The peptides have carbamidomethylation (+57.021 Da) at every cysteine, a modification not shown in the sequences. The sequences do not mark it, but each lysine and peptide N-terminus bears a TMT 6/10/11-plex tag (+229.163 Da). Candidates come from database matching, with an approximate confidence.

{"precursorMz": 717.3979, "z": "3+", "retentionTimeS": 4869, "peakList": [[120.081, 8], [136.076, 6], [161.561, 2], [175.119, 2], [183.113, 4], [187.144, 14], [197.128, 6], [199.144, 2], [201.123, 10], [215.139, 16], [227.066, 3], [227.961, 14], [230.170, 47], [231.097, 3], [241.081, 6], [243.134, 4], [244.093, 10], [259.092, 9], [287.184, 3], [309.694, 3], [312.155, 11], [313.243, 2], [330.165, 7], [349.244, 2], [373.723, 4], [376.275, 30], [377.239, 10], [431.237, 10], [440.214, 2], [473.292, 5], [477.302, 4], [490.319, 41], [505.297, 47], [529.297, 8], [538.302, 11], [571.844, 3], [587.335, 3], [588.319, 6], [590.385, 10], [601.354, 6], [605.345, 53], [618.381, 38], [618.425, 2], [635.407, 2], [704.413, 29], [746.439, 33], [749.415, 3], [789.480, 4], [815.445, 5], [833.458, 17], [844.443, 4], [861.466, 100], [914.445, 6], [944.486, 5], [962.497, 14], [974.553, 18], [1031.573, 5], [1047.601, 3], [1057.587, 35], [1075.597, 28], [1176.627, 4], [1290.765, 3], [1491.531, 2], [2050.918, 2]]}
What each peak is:
  376.275 y1 +K
  490.319 y2 +N
  605.345 y3 +D
  704.413 y4 +V
  833.458 y5 +E
  962.497 y6 +E
  1176.627 y8 +TI
  377.239 b1 +F
  505.297 b2 +Q
  618.381 b3 +I
  746.439 b4 +Q
  861.466 b5 +D
  974.553 b6 +I
  1075.597 b7 +T
  473.292 y2-NH3
  587.335 y3-H2O
  588.319 y3-NH3
  815.445 y5-H2O
  944.486 y6-H2O
  601.354 b3-NH3
  844.443 b5-NH3
  1057.587 b7-H2O
  349.244 a1
  477.302 a2
  590.385 a3
  1047.601 a7
  187.144 internal IT-CO
  197.128 internal IT-H2O
  215.139 internal IT
  231.097 internal EE-CO
  241.081 internal EE-H2O
  243.134 internal IE
  244.093 internal QD
  259.092 internal EE
  312.155 internal DIT-H2O
  330.165 internal DIT
  120.081 F immonium
  230.170 intact tag
Sequences that fit:
* FQIQDITIEEVDNK, probability 99%
Molecular formula: C90[13C]8H158N20[15N]2O31
Error: +2.1 ppm
Share of listed intensity explained: 85%
Cleavages seen: 13 of 13
Protein match: Spectrin beta chain (beta-Spec, Q00963)
Protein positions: 153-166
Protein's organism: Drosophila melanogaster
Measured neutral mass: 2149.172 Da
Stretches of unproven order: none

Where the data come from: Taxonomy: Drosophila melanogaster. 18-24 h embryos lysed in NP40 buffer; anti-HA magnetic bead IP; methanol/chloroform precipitation, trypsin digestion, TMT10plex labelling, pooled; MudPIT (C18/SCX) nanoLC-MS/MS with data-dependent HCD on Orbitrap. The sample: material: embryos; time: 18-24 h after egg laying; extract: anti-HA immunoprecipitation; mixed conditions: BRWD3-HA IP and Oregon-R control IP, 3 replicates each. Digested with trypsin. Note that the data were acquired on Orbitrap Fusion with HCD fragmentation.